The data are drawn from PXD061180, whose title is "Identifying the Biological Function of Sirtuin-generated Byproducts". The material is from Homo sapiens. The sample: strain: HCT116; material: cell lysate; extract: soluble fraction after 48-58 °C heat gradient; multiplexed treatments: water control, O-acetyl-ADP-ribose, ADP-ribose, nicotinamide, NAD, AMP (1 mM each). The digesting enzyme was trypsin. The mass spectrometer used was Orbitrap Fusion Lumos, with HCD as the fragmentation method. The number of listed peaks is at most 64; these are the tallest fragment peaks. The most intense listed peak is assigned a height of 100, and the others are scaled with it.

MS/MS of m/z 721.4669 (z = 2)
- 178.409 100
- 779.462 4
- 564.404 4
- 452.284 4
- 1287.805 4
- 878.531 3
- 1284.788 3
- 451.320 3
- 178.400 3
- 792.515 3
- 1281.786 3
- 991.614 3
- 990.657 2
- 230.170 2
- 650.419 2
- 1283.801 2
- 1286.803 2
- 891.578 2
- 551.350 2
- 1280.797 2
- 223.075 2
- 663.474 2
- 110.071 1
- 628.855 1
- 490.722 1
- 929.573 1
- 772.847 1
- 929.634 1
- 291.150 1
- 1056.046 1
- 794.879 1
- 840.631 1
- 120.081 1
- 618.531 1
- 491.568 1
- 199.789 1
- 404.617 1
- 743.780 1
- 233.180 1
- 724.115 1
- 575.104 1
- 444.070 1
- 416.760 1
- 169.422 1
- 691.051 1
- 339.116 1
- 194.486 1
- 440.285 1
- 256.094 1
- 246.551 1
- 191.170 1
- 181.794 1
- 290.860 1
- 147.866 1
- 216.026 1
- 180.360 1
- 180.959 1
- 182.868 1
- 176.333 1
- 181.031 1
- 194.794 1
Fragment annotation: y1 (451.320), y2 (564.404), y3 (663.474), y6 (990.657), b1 (452.284), b4 (779.462), b5 (878.531), b6 (991.614), imm. F (120.081)
Candidates, best first:
#1 [TMTpro]-FLDVVLK[TMTpro] (90%)
Chemical formula: C57[13C]14H118N10[15N]4O16
Calculated monoisotopic mass: 1440.9201 Da
Share of listed intensity explained: 13%
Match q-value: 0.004
Precursor neutral mass: 1440.919 Da